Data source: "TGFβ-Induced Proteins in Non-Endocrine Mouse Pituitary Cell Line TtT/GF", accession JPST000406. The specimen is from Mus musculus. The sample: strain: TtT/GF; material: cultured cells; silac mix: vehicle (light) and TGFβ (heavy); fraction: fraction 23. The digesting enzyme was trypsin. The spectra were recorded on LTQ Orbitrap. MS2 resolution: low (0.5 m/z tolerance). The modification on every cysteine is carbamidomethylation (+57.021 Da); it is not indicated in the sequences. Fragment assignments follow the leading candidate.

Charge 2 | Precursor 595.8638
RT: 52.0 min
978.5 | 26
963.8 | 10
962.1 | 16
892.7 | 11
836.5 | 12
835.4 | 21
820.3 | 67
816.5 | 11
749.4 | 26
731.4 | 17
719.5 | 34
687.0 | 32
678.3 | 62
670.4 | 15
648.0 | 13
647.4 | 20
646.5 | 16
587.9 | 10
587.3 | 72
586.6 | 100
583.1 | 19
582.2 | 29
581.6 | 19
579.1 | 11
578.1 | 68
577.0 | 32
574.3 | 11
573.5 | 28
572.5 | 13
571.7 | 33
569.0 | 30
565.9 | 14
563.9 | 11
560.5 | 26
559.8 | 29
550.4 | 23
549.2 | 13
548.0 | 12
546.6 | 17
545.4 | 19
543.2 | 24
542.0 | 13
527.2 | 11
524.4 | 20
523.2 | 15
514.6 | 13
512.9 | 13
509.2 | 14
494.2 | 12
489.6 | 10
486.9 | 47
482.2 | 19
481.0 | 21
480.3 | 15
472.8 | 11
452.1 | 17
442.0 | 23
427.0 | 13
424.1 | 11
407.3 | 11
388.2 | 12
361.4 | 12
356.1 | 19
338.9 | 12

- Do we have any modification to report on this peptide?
  Yes, it is modified: a heavy SILAC label on R12.

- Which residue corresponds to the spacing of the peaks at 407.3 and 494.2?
  A residue mass of 87.0, that of serine (S), matches the observed gap of 86.9.

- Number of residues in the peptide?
  Its length is 12 residues.

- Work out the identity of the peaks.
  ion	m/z
p-H2O^2	586.6
y8	820.3
y6	678.3
b7-H2O	582.2
y10	978.5
y7	749.4
b5	442.0
y4	494.2
y3	407.3
b5-H2O	424.1

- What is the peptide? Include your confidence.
  LVSAAASPSLIR[+6.0201]
Assignment confidence: 99%
Runners-up: none

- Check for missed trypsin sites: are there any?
  The peptide contains none.

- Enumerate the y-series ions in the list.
  y3, y4, y6, y7, y8 and y10.